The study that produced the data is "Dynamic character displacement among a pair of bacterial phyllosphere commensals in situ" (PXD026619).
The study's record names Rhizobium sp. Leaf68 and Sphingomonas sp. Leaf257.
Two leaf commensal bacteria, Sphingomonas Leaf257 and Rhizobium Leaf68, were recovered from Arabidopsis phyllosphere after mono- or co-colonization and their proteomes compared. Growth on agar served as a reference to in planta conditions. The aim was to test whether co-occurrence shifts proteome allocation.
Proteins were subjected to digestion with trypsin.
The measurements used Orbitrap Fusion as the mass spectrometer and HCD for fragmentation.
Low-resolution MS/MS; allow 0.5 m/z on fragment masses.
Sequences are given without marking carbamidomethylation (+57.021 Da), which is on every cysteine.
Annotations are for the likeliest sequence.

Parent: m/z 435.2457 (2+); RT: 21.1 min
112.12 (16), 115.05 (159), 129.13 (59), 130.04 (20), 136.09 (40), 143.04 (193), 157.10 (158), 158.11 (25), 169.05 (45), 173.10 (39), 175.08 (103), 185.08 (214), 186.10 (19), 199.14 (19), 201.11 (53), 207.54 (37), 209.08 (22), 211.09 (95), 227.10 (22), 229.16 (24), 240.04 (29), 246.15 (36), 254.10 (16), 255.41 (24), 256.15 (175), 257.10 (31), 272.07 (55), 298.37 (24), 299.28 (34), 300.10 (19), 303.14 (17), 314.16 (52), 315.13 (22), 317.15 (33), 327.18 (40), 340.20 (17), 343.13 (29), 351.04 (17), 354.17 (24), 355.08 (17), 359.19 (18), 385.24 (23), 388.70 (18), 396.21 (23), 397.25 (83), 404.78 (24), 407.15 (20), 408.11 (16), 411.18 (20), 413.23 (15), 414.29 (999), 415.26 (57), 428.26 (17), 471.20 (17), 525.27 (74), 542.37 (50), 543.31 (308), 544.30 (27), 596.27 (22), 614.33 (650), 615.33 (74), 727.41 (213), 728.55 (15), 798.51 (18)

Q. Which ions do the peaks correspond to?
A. {"a2": 115.05, "b2": 143.04, "y1-H2O": 157.10, "y1": 175.08, "y2-NH3": 229.16, "y2": 246.15, "b3": 256.15, "y3": 317.15, "b4": 327.18, "y4-H2O": 396.21, "y4-NH3": 397.25, "y4": 414.29, "y4 isotope": 415.26, "y5": 543.31, "y5 isotope": 544.30, "y6": 614.33, "y6 isotope": 615.33, "y7": 727.41, "y7 isotope": 728.55}

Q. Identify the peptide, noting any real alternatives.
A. AALAEPAAR - high

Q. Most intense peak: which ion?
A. The m/z 414.29 peak is y4, meaning the last 4 residues (PAAR), charge 1+.

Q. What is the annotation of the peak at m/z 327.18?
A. m/z 327.18 is labelled b4, which refers to the first 4 residues (AALA), charge 1+.